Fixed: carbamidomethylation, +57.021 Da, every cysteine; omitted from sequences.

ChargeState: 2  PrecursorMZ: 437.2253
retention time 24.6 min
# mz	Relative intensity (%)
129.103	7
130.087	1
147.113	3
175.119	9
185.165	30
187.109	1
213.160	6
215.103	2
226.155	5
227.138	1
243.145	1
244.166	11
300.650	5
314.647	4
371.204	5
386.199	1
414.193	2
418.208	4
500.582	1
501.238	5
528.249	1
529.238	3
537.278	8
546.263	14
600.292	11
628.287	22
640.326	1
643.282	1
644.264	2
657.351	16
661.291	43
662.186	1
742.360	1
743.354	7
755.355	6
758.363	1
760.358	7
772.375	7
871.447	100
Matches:
- LVDQQDR (99%)
Modified residues: none
Molecular formula: C35H60N12O14
Theoretical neutral mass: 872.4352 Da
Bond coverage: 5 of 6
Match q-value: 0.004
Protein match: Dynein, axonemal, heavy chain 3, isoform D (Dnah3, Q9VZ77)
Location: 2531-2537
Protein's organism: Drosophila melanogaster
Precursor neutral mass: 872.436 Da
What each peak is: 175.119 y(1), 185.165 a(2), 213.160 b(2), 418.208 y(3), 528.249 y(4)-H2O, 529.238 y(4)-NH3, 546.263 y(4), 643.282 y(5)-H2O, 644.264 y(5)-NH3, 661.291 y(5), 760.358 y(6)
Probably mixed in: VDRPCPK (2+), giving 147.113 y(1), 215.103 b(2), 244.166 y(2), 371.204 b(3), 628.287 b(5), 657.351 y(5), 772.375 y(6)

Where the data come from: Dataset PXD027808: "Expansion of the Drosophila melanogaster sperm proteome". Sample source (organism): Drosophila melanogaster. Sample details: strain: w1118; material: sperm from seminal vesicles; time: 7 days old; medium: cornmeal medium. The digestion used trypsin. The mass spectrometer was Q Exactive.